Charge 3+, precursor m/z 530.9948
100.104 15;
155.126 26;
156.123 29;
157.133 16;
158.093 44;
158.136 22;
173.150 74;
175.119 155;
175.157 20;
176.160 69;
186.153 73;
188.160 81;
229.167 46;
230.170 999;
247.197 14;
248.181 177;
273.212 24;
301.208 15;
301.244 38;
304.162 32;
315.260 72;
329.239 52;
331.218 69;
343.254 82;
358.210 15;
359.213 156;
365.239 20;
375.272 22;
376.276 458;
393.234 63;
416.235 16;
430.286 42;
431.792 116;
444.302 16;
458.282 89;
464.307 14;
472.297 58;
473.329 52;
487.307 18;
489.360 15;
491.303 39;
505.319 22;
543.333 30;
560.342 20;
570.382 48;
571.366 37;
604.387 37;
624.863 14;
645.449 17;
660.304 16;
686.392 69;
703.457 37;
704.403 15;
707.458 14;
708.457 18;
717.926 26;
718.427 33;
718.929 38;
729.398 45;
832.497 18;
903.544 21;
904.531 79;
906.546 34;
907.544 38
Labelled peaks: 376.28 is y1 +K[+229.1629] | 505.32 is y2 +E | 431.79 is y3 2+ +K[+229.1629] | 560.34 is y6 2+ +AAD | 624.86 is y7 2+ +E | 343.25 is b1 +[+229.1629]-L | 472.30 is b2 +E | 543.33 is b3 +A | 729.40 is b5 +AD | 487.31 is y2-H2O | 315.26 is a1 | 444.30 is a2 | 230.17 is cleaved tag
Candidates, best first:
1. [+229.1629]-LEAADK[+229.1629]EK[+229.1629] [99%]
Modified residues: a TMT 6/10/11-plex tag on the N-terminus, a TMT 6/10/11-plex tag on K6 and a TMT 6/10/11-plex tag on K8 | Monoisotopic mass: 1589.9597 Da | Precursor error: +1.8 ppm | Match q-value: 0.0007 | Protein match: Chaperone protein dnaK (dnaK, Q4G366) | Location: 551-558 | Protein's organism: Emiliania huxleyi

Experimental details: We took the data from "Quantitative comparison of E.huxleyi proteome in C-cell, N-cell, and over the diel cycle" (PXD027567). The sample analysed here came from Emiliania huxleyi. Proteins were subjected to digestion with trypsin. Mass spectrometer: Q Exactive HF. Fragmentation method: HCD.